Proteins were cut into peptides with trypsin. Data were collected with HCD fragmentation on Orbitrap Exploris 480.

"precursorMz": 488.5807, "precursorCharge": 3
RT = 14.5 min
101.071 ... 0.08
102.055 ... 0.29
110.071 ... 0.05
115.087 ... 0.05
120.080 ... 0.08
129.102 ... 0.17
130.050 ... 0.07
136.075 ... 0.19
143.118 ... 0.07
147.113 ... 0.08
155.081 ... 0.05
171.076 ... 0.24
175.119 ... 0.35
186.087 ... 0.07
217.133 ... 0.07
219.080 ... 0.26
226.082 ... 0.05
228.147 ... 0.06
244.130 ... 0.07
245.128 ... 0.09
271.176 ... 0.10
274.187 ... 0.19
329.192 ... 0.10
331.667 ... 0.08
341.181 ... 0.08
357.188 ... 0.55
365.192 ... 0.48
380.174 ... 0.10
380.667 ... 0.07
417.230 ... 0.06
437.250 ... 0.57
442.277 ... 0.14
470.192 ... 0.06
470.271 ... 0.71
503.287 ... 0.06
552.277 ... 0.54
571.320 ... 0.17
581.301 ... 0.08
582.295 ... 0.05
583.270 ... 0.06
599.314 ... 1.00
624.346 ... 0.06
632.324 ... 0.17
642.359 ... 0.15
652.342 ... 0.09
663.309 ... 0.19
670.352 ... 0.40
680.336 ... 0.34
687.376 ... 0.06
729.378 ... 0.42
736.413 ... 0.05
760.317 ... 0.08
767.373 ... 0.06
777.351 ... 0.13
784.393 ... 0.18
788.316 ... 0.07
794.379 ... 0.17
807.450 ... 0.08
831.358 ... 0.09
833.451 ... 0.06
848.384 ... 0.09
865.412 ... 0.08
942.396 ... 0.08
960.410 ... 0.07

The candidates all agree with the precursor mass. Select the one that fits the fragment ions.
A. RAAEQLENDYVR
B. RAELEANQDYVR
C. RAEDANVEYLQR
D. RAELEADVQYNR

RAELEANQDYVR, listed as B. Matched fragment ions of the b and y series: 6 for A, 13 for B, 4 for C and 8 for D.

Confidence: 99%
Peaks accounted for: {"imm Q": 101.071, "imm E": 102.055, "imm Y": 136.075, "y1": 175.119, "int. AN": 186.087, "b2": 228.147, "y2": 274.187, "a3": 329.192, "y5-18^2": 331.667, "b3": 357.188, "y3": 437.250, "a4": 442.277, "b4": 470.271, "y4": 552.277, "a5": 571.320, "b5-18": 581.301, "b5": 599.314, "a6": 642.359, "b6-18": 652.342, "y5-17": 663.309, "b6": 670.352, "y5": 680.336, "b7-17": 767.373, "y6-17": 777.351, "b7": 784.393, "y6": 794.379, "y7-17": 848.384, "y7": 865.412}